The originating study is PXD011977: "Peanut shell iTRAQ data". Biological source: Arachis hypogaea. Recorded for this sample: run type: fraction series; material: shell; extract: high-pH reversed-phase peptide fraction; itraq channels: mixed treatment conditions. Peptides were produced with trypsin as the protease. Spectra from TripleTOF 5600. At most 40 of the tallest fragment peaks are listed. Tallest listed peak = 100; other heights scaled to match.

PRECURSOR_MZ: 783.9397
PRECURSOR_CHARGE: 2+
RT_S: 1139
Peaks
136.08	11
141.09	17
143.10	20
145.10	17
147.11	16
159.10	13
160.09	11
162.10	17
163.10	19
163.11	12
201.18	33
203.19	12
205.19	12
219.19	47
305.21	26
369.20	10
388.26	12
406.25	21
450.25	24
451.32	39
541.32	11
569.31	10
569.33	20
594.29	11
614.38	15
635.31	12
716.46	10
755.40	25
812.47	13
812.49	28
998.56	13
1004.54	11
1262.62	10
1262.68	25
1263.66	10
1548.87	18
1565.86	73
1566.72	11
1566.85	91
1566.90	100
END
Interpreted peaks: y1 +K(itraq8) = 451.32, y2 +Y = 614.38, y4 +PT = 812.49, y5 +W = 998.56, b1 +(itraq8)-T = 406.25, b2 +Y = 569.33, b3 +W = 755.40, a2 = 541.32, Imm-Y = 136.08
Potential peptides:
1. (itraq8)-TYWPTYK(itraq8) | 0.98
Modified residues: an iTRAQ 8-plex tag on the N-terminus and an iTRAQ 8-plex tag on K7
Formula: C62[13C]14H111N15[15N]2O18
Precursor mass error: -3.5 ppm
Matched intensity: 20%
Bond coverage: 5 of 6
Observed mass: 1565.865 Da
Residues whose order the peaks leave open: P4-T5